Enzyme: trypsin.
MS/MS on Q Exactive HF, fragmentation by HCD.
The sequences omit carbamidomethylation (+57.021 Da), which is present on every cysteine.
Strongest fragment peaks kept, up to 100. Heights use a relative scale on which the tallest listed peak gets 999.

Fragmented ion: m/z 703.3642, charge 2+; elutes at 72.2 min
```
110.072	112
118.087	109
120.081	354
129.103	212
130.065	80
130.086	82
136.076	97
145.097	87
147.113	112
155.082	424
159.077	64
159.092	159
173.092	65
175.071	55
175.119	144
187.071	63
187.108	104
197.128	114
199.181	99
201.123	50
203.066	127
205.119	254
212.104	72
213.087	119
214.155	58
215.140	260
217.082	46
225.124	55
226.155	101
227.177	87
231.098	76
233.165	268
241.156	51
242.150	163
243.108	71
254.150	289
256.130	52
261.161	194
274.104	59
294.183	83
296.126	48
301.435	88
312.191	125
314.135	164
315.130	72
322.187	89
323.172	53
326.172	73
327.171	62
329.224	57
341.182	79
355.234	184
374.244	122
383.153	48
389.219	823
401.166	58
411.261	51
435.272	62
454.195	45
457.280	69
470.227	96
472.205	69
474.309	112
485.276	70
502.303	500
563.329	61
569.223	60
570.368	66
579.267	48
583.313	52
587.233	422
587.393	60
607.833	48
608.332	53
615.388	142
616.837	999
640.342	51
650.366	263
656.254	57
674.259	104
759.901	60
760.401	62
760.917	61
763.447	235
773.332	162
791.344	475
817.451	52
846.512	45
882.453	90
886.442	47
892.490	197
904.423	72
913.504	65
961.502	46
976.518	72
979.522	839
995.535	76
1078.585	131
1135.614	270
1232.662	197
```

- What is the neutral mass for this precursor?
  1404.714 Da, which is the difference m/z − 1.00728 multiplied by 2.

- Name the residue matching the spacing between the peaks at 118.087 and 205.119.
  gap=87.032; residue=serine (S); residue mass=87.032

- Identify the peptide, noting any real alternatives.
  FIQLLPDTSADSV
Estimated probability: 0.99
Not ruled out: none

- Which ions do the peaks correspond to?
  118.09 = y1 | 120.08 = imm F | 187.11 = y2-H2O | 205.12 = y2 | 233.17 = a2 | 261.16 = b2 | 274.10 = SAD internal | 296.13 = PDT-H2O internal | 314.14 = PDT internal | 326.17 = LPD internal | 355.23 = IQL internal | 389.22 = b3 | 401.17 = PDTS internal | 472.21 = PDTSA internal | 474.31 = a4 | 485.28 = b4-NH3 | 502.30 = b4 | 579.27 = y6 | 587.23 = PDTSAD internal | 587.39 = a5 | 615.39 = b5 | 773.33 = y8-H2O | 791.34 = y8 | 904.42 = y9